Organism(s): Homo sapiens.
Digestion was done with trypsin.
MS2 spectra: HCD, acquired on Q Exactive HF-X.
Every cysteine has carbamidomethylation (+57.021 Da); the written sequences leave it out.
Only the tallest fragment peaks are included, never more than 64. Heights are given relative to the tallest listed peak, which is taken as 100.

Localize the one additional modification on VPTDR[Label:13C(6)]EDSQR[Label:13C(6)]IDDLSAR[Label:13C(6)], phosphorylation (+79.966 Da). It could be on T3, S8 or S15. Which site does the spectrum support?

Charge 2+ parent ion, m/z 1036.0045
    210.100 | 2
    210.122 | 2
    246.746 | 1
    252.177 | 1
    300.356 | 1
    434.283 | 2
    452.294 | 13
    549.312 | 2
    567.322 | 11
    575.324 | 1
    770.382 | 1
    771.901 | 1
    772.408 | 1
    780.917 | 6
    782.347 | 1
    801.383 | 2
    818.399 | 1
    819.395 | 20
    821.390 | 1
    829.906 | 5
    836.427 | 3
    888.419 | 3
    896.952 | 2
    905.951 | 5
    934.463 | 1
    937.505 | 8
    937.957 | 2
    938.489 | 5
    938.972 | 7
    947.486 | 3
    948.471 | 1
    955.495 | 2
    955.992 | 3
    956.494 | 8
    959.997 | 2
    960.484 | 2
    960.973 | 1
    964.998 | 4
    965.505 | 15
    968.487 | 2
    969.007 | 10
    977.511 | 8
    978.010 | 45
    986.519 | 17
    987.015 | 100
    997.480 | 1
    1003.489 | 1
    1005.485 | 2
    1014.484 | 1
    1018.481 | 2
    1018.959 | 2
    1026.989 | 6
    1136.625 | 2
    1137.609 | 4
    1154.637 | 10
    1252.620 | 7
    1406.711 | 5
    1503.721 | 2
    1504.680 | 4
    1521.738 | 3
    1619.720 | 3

The modification is on S8: VPTDR[Label:13C(6)]EDS[Phospho]QR[Label:13C(6)]IDDLSAR[Label:13C(6)]. It is S8, and not T3, that fits b7 at 819.395, y13^2 at 829.906 and y10 at 1252.620. Agreement with y4 at 452.294, y5 at 567.322 and b12 at 1504.680 is found for S8 but not for S15.

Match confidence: secure
Peak annotations: 252.177 is y2 +AR[Label:13C(6)] | 452.294 is y4 +LS | 567.322 is y5 +D | 1252.620 is y10 | 829.906 is y13^2 +R[Label:13C(6)]ED | 937.957 is y15^2 +TD | 575.324 is b5 | 819.395 is b7 +ED | 1504.680 is b12 | 1619.720 is b13 +D | 434.283 is y4-H2O | 549.312 is y5-H2O | 1154.637 is y10-H3PO4 | 780.917 is y13-H3PO4^2 | 821.390 is y13-NH3^2 | 801.383 is b7-H2O | 888.419 is b8-H3PO4 | 1406.711 is b12-H3PO4 | 1521.738 is b13-H3PO4 | 896.952 is b16-H3PO4^2 | 987.015 is precursor-H3PO4^2 | 1026.989 is precursor-H2O^2